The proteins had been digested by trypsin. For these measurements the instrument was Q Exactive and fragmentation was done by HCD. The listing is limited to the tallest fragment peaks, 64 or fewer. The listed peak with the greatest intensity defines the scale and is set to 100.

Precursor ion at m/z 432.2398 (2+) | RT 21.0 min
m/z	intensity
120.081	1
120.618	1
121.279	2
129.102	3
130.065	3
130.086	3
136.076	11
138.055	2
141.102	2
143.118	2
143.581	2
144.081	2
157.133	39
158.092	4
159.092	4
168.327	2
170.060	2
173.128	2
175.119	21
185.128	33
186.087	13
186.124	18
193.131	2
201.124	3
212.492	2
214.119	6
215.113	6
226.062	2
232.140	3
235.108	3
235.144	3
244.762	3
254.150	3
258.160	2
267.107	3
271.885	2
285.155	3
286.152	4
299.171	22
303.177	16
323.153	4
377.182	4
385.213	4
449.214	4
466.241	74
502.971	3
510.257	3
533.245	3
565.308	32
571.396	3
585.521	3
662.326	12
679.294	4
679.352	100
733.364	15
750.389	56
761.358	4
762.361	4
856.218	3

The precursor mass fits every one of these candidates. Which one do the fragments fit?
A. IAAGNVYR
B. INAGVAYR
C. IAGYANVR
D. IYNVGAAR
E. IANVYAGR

Option E.

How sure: 0.99
Explained peaks: immonium Y = 136.076; a2 = 157.133; y1-NH3 = 158.092; y1 = 175.119; b2 = 185.128; int. AN = 186.087; int. NV-CO = 186.124; int. NV = 214.119; y2-NH3 = 215.113; y2 = 232.140; int. YA = 235.108; int. ANV = 285.155; y3-NH3 = 286.152; b3 = 299.171; y3 = 303.177; int. NVY = 377.182; y4-NH3 = 449.214; y4 = 466.241; y5 = 565.308; y6-NH3 = 662.326; y6 = 679.352; y7-NH3 = 733.364; y7 = 750.389